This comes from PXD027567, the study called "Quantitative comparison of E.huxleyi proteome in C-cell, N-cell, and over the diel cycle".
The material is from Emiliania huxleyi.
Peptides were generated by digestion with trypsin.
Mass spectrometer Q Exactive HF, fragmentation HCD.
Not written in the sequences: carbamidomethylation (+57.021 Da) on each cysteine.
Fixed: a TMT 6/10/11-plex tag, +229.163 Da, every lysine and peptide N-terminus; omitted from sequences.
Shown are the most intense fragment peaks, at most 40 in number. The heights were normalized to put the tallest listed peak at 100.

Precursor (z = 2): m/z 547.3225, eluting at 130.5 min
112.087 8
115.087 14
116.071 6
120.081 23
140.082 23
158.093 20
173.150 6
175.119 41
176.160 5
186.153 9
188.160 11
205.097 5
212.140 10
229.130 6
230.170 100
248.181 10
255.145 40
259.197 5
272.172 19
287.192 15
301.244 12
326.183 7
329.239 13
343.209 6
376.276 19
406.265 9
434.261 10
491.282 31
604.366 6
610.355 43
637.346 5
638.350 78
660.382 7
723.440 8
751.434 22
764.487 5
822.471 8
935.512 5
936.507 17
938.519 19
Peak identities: 175.119 y1; 272.172 y2; 343.209 y3; 660.382 y6; 287.192 b1; 434.261 b2; 491.282 b3; 638.350 b4; 751.434 b5; 822.471 b6; 158.093 y1-NH3; 255.145 y2-NH3; 326.183 y3-NH3; 259.197 a1; 406.265 a2; 610.355 a4; 723.440 a5; 205.097 internal FG; 112.087 imm. R-NH3; 120.081 imm. F; 230.170 cleaved tag
Rank 1: GFGFIAPR, 99%
Mods: only the fixed ones
Calculated monoisotopic mass: 1092.6283 Da
Precursor error: +2.0 ppm
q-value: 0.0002
Protein match: CSD domain-containing protein (EMIHUDRAFT_434382, R1F6X1)
Residues: 117-124